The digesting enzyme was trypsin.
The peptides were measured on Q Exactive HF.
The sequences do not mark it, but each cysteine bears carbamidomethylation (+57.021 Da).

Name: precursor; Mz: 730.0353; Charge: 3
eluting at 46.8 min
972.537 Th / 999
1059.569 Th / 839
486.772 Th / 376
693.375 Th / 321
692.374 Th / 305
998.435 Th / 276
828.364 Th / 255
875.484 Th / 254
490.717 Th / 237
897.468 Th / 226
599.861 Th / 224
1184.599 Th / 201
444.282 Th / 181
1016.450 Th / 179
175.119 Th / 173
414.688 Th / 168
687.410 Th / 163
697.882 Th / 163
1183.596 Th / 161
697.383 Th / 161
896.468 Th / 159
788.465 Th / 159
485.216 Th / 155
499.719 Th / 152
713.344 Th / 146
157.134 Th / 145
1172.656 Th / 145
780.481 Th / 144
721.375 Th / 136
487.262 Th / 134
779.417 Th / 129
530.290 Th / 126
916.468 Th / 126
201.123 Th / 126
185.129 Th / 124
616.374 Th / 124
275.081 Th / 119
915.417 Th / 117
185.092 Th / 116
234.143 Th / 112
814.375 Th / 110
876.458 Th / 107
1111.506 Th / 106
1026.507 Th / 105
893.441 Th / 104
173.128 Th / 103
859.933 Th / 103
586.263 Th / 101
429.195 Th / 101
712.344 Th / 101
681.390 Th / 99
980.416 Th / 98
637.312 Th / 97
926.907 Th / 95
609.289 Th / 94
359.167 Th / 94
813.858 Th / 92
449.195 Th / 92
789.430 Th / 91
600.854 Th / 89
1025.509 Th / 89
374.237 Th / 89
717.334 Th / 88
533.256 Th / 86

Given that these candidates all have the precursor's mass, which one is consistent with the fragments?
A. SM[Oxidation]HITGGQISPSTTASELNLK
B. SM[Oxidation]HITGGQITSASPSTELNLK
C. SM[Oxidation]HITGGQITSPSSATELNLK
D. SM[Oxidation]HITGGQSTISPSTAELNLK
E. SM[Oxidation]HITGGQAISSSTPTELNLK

Final answer: D, SM[Oxidation]HITGGQSTISPSTAELNLK.

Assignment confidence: 99%
Fragment assignments: 173.128 -> internal-IS-CO | 185.092 -> internal-SP | 201.123 -> internal-IS | 374.237 -> y3 | 414.688 -> b8(2+) | 449.195 -> b9-H2O(2+) | 485.216 -> b4 | 486.772 -> y9(2+) | 499.719 -> b10-H2O(2+) | 530.290 -> y10(2+) | 586.263 -> b5 | 616.374 -> y5 | 687.410 -> y6 | 788.465 -> y7 | 828.364 -> b8 | 875.484 -> y8 | 972.537 -> y9 | 998.435 -> b10-H2O | 1016.450 -> b10 | 1059.569 -> y10 | 1111.506 -> b11-H2O | 1172.656 -> y11